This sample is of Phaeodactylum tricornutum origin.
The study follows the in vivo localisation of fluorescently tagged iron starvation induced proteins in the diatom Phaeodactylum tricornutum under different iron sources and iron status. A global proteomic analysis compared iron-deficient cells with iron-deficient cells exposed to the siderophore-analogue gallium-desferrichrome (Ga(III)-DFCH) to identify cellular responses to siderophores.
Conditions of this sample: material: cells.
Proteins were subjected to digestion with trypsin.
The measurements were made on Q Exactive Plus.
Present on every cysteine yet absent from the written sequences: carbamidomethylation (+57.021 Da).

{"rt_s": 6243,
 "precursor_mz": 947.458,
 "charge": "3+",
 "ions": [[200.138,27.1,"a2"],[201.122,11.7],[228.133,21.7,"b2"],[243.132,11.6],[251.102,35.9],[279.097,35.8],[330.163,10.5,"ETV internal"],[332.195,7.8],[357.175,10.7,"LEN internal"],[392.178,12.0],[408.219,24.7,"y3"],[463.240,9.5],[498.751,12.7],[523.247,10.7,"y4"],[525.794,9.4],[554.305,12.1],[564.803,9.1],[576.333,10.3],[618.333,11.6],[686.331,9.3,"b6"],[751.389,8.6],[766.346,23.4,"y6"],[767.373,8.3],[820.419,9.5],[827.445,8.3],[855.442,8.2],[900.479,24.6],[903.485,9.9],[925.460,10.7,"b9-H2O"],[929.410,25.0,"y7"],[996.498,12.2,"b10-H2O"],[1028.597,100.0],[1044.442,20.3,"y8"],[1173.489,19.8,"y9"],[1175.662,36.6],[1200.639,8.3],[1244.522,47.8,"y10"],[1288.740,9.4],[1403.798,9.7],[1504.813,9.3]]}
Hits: {"QVLDETVASAILENIAEDYGWDNFK": 0.90}
PTMs: none
Elemental formula: C127H190N30O44
Theoretical neutral mass: 2839.3552 Da
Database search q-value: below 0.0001
Taxon: Phaeodactylum tricornutum